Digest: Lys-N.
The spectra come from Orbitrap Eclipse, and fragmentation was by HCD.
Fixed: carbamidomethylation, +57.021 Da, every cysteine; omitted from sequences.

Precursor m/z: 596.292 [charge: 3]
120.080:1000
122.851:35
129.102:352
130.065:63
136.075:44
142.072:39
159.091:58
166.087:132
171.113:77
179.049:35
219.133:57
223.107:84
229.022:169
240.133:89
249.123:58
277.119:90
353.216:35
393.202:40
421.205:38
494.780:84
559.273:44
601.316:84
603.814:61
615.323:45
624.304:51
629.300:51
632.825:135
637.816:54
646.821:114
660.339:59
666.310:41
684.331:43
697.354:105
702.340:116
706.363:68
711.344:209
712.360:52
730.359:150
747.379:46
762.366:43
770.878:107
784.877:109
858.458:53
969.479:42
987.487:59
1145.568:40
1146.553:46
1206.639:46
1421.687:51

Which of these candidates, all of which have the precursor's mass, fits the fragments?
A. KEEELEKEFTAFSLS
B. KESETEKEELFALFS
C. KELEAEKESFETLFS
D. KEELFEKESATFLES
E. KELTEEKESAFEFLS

Option E. Matched b and y ions per candidate: 2 for A, 2 for B, 2 for C, 1 for D and 10 for E.

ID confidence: 90%
Peak assignments: y2 at 219.133; b5 at 601.316; b6 at 730.359; b7 at 858.458; b8 at 987.487; b10 at 1145.568; b11(2+) at 646.821; b12 at 1421.687; b12(2+) at 711.344; b13(2+) at 784.877; y5-H2O at 624.304; b2-H2O at 240.133; b3-H2O at 353.216; b6-H2O at 712.360; b8-H2O at 969.479; b11-H2O(2+) at 637.816; b12-H2O(2+) at 702.340; FE-CO internal at 249.123; FE internal at 277.119; immonium F at 120.080